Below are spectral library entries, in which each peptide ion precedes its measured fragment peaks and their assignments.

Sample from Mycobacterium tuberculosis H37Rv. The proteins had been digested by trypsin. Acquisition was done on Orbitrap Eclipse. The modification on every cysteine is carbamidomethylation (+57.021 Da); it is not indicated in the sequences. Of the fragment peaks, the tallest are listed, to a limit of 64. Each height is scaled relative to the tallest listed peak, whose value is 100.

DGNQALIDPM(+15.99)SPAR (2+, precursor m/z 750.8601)
'120.081','6'
'136.075','7'
'175.119','15' "y1"
'181.666','16'
'190.053','5'
'211.144','7'
'226.085','5'
'226.116','6'
'240.133','7'
'270.137','6'
'287.100','11' "b3"
'294.182','14'
'295.185','18'
'303.178','11'
'305.182','7'
'312.192','22'
'317.190','6'
'330.192','78'
'343.210','6' "y3"
'383.233','9'
'384.233','17'
'397.153','6'
'397.283','7'
'398.134','6' "b4-NH3"
'408.268','10'
'415.157','13' "b4"
'425.681','6'
'426.280','11'
'441.170','7'
'452.143','14'
'454.272','7'
'455.270','6'
'456.271','10'
'457.253','8'
'464.236','10'
'469.170','17' "b5-NH3"
'469.323','8'
'479.306','6'
'480.307','8'
'486.196','25' "b5"
'487.298','8'
'496.315','8'
'497.314','17'
'498.320','18'
'516.324','18'
'541.365','9'
'551.340','11'
'554.264','8'
'568.361','8'
'569.359','19'
'582.250','8' "b6-NH3"
'599.281','12' "b6"
'610.332','48' "y6-CH4SO"
'674.331','100' "y6"
'725.359','11' "y7-CH4SO"
'732.406','7'
'789.359','49' "y7"
'838.441','16' "y8-CH4SO"
'902.444','46' "y8"
'951.530','18' "y9-CH4SO"
'1015.527','42' "y9"
'1022.568','16' "y10-CH4SO"
'1086.563','25' "y10"
'1184.505','7'
Conf.: 0.99

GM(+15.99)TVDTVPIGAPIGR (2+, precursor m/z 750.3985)
'124.039','5'
'136.076','4'
'143.118','25'
'171.113','14'
'175.119','10' "y1"
'181.661','5'
'187.072','4'
'197.129','3'
'201.124','3'
'205.064','7' "b2"
'226.119','3' "internal-GAP"
'227.066','4'
'232.139','3' "y2"
'245.077','6'
'274.188','5'
'288.102','9' "b3-H2O"
'298.140','3' "internal-TVD-H2O"
'300.156','4'
'302.099','4'
'306.113','7' "b3"
'315.203','4'
'316.152','3' "internal-TVD"
'330.192','33'
'356.110','4'
'359.175','4'
'374.122','3'
'387.173','6' "b4-H2O"
'402.247','8'
'413.130','4'
'415.185','6'
'427.244','3'
'442.278','14' "y4"
'457.257','7'
'473.285','13'
'502.197','4' "b5-H2O"
'516.231','3'
'570.337','7' "y6"
'585.235','3'
'586.369','21'
'601.250','3'
'603.255','3'
'638.313','4'
'656.324','3' "b7-CH4SO"
'659.374','3'
'679.331','3'
'701.396','18'
'702.315','6' "b7-H2O"
'703.327','3'
'763.451','4' "y8-NH3"
'771.401','3'
'780.475','100' "y8"
'788.429','66'
'879.545','10' "y9"
'901.510','18'
'958.533','65'
'980.589','10' "y10"
'1069.561','5'
'1087.576','24'
'1095.618','21' "y11"
'1194.677','5' "y12"
'1202.602','31'
'1295.723','5' "y13"
'1313.633','7'
'1331.644','26'
Conf.: 0.99